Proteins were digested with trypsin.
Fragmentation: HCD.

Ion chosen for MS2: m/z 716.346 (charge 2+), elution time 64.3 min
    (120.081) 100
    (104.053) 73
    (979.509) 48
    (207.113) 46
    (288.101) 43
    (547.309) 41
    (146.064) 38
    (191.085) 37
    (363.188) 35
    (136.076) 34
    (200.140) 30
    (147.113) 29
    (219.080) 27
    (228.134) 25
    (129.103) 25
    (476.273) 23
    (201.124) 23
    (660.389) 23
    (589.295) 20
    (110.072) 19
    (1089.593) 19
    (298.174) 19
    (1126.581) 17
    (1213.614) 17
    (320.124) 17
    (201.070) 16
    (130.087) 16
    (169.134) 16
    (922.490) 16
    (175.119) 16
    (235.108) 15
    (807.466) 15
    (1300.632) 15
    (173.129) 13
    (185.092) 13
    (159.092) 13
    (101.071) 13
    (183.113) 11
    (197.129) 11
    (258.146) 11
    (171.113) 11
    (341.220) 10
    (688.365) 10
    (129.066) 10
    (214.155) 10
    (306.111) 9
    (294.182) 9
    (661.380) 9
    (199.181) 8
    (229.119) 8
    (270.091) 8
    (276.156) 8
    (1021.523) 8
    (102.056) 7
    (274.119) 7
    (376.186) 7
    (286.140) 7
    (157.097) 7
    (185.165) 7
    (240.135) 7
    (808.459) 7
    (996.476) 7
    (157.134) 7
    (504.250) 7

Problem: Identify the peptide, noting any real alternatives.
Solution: MSSFGDFIALSEK
ID confidence: 0.99

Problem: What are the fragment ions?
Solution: immonium E = 102.06, immonium M = 104.05, immonium F = 120.08, y1-H2O = 129.10, y1-NH3 = 130.09, y1 = 147.11, LS-CO internal = 173.13, LS-H2O internal = 183.11, a2 = 191.09, b2-H2O = 201.07, LS internal = 201.12, SF-CO internal = 207.11, b2 = 219.08, SF internal = 235.11, y2-H2O = 258.15, y2 = 276.16, b3-H2O = 288.10, b3 = 306.11, FGD internal = 320.12, y3 = 363.19, DFI internal = 376.19, y4 = 476.27, y5 = 547.31, y6 = 660.39, y7 = 807.47, y8 = 922.49, y9 = 979.51, y10 = 1126.58, y11 = 1213.61, y12 = 1300.63